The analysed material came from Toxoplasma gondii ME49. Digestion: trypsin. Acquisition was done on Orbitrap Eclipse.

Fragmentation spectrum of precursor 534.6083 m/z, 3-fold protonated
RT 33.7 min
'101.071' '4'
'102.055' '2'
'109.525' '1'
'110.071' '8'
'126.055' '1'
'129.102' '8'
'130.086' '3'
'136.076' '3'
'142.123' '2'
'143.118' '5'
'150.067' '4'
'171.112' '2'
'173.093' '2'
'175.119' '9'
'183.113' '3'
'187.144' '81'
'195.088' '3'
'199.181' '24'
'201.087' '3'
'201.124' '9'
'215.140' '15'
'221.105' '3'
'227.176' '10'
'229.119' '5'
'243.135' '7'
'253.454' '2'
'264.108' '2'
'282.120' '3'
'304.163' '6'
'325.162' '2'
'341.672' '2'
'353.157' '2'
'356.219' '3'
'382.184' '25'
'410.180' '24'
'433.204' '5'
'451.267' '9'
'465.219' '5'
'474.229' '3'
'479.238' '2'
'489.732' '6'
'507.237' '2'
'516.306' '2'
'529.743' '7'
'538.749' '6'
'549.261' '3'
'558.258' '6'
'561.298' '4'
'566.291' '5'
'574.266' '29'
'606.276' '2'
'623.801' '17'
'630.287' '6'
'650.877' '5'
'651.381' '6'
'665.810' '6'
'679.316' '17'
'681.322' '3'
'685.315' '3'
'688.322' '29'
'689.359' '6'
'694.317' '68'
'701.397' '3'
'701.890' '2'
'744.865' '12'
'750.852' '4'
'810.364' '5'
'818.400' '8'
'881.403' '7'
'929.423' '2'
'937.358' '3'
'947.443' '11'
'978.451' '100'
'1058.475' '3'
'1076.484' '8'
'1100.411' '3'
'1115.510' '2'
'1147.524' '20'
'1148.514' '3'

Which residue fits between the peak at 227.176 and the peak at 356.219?
The distance between the peaks is 129.043, which fits the residue mass of glutamate (E), 129.043.

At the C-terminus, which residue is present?
Arginine, symbol R.

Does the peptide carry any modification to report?
The answer is no.

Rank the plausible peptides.
LLEVAEEEQKEER (0.99)

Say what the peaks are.
imm. Q = 101.07; imm. E = 102.06; y(1)+ = 175.12; a(2)+ = 199.18; b(2)+ = 227.18; y(2)+ = 304.16; b(3)+ = 356.22; y(3)+ = 433.20; y(7)-H2O++ = 465.22; y(7)++ = 474.23; y(8)-H2O++ = 529.74; y(8)++ = 538.75; y(4)+ = 561.30; y(9)++ = 574.27; y(10)++ = 623.80; y(11)-H2O++ = 679.32; y(11)++ = 688.32; y(5)+ = 689.36; y(12)++ = 744.87; y(6)+ = 818.40; y(7)+ = 947.44; y(8)-H2O+ = 1058.48; y(8)+ = 1076.48; y(9)+ = 1147.52
Looks chimeric with: TLGASGHPAEDDYIR (3+, m/z 534.59): b(2)+ = 215.14; y(3)+ = 451.27; y(4)+ = 566.29; y(5)+ = 681.32; y(6)+ = 810.36; y(7)+ = 881.40; y(8)+ = 978.45; y(9)+ = 1115.51